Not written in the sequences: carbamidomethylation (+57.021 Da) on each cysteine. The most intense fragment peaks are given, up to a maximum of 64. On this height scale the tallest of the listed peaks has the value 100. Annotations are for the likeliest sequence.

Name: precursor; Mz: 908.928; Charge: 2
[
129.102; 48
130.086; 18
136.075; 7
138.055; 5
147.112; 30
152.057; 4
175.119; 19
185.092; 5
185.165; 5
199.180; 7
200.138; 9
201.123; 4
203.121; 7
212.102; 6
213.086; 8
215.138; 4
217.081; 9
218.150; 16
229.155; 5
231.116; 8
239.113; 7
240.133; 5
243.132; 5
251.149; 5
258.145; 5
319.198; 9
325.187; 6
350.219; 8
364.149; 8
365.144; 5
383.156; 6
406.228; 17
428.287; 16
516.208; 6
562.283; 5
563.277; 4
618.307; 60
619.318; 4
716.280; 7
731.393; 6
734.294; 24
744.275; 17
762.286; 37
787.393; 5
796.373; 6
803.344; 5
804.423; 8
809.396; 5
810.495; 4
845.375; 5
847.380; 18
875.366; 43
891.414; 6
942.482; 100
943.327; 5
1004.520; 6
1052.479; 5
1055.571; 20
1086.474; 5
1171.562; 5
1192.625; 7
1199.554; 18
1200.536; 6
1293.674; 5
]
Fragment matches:
mz,ion
942.482,y9+
618.307,y6+
129.102,y1-H2O+
875.366,b7+
762.286,b6+
147.112,y1+
734.294,a6+
1055.571,y10+
847.380,a7+
1199.554,b10+
130.086,y1-NH3+
406.228,y4+
744.275,b6-H2O+
218.150,y2+
319.198,y3+
217.081,b2+
200.138,y2-H2O+
364.149,b3+
213.086,int PD
239.113,int TH
1192.625,y11+
731.393,y7+
325.187,int LPN
212.102,int PN
1086.474,b9+
185.092,int PD-CO
1293.674,y12+
251.149,int HL
201.123,y2-NH3+
Leading candidate: TDFCTHLPNLPDSTAK
Certainty: secure, 99%
Mods: only the fixed ones
Intensity explained: 72%
Cleavages seen: 12 of 15
Taxon: Homo sapiens
Precursor neutral mass: 1815.841 Da

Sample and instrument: organism=Homo sapiens. Recorded for this sample: clinical group: rheumatoid arthritis; material: CD14+ monocytes; treatment: tocilizumab; time: 4 months; method: LC-MS/MS Q Exactive. Dissociation method: HCD.